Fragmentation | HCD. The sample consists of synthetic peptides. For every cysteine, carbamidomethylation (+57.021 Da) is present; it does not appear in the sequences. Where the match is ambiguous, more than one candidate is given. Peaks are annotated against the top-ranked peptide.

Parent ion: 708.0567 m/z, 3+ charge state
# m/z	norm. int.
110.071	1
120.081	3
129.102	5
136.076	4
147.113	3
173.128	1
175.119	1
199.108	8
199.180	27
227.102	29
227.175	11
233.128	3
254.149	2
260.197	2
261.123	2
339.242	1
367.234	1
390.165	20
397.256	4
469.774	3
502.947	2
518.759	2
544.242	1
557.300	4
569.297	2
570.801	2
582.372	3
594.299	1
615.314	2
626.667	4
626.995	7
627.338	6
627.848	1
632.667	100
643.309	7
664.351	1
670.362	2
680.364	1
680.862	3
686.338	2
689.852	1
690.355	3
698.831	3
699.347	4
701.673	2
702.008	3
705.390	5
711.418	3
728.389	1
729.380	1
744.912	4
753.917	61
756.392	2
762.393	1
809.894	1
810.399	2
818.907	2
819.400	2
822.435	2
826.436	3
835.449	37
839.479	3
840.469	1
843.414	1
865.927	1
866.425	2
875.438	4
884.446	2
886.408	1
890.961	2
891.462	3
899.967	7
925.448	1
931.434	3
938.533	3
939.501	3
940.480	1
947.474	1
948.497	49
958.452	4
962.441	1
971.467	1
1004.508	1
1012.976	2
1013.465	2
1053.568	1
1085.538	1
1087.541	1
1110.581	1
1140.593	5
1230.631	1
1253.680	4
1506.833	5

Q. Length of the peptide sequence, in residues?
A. The peptide is 19 residues long.

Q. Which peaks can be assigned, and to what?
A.
632.667	y17(3+)
753.917	y14(2+)
948.497	y17(2+)
835.449	y15(2+)
227.102	internal-PE
199.180	a2
390.165	internal-PEY
227.175	b2
199.108	internal-PE-CO
899.967	y16(2+)
643.309	internal-PEYPGV
705.390	y13(2+)
129.102	y1-H2O
1140.593	y10
1506.833	y14
744.912	y14-H2O(2+)
397.256	y3
1253.680	y11
136.076	Y immonium
147.113	y1
839.479	y7
711.418	y6
582.372	y5
826.436	y15-H2O(2+)
891.462	y16-NH3(2+)
938.533	y8
469.774	y8(2+)
233.128	internal-YP-CO
890.961	y16-H2O(2+)
260.197	y2
670.362	y18(3+)
261.123	internal-YP
570.801	y10(2+)
254.149	internal-PGV
569.297	internal-PGVLSD
367.234	internal-PGVL
1053.568	y9
544.242	internal-PEYPG
110.071	H immonium

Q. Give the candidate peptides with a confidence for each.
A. LLPEYPGVLSDVQEGKHIK [99%]